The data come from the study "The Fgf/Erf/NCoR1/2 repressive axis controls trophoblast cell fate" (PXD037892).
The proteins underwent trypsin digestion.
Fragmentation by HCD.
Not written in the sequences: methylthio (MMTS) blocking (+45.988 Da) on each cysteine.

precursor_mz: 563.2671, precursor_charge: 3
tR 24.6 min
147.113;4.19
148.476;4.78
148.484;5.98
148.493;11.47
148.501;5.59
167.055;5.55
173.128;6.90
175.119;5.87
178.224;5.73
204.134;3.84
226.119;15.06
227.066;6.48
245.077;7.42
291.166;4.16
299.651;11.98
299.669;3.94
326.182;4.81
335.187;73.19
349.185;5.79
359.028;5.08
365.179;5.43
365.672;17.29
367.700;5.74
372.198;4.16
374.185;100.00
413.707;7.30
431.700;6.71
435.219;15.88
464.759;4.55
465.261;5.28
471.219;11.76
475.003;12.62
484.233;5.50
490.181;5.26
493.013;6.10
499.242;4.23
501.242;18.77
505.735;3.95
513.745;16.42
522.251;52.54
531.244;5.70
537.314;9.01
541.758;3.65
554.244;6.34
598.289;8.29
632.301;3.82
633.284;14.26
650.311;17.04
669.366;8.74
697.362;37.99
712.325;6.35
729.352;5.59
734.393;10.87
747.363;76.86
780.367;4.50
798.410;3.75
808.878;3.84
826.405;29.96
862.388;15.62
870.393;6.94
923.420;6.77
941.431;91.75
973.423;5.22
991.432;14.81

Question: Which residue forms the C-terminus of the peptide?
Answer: That is lysine (K).

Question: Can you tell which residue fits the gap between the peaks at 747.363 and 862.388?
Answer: Gap of 115.025 observed, consistent with residue mass 115.027 for aspartate (D).

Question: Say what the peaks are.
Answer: 147.113 is y1, 204.134 is y2, 291.166 is y3, 435.219 is y5, 522.251 is y6, 650.311 is y7, 747.363 is y8, 374.185 is y8^2, 862.388 is y9, 431.700 is y9^2, 991.432 is y10, 780.367 is y15^2, 808.878 is y16^2, 372.198 is b4, 501.242 is b5, 598.289 is b6, 299.651 is b6^2, 697.362 is b7, 349.185 is b7^2, 826.405 is b8, 413.707 is b8^2, 941.431 is b9, 471.219 is b9^2, 632.301 is y7-H2O, 633.284 is y7-NH3, 729.352 is y8-H2O, 365.179 is y8-H2O^2, 365.672 is y8-NH3^2, 973.423 is y10-H2O, 923.420 is b9-H2O, 669.366 is a7, 798.410 is a8, 226.119 is internal PQ, 227.066 is internal ED-H2O, 245.077 is internal ED

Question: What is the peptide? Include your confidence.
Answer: {"AGSREPVEDPQSGSSGK": "99%"}

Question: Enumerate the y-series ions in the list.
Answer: y1, y2, y3, y5, y6, y7, y8, y9, y10, y15 and y16.

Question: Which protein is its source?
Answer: Leucine-rich repeat flightless-interacting protein 1 (Lrrfip1, Q3UZ39), residues 612 to 628.

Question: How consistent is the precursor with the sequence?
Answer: The deviation from the calculated m/z of 563.2676 is -0.8 ppm.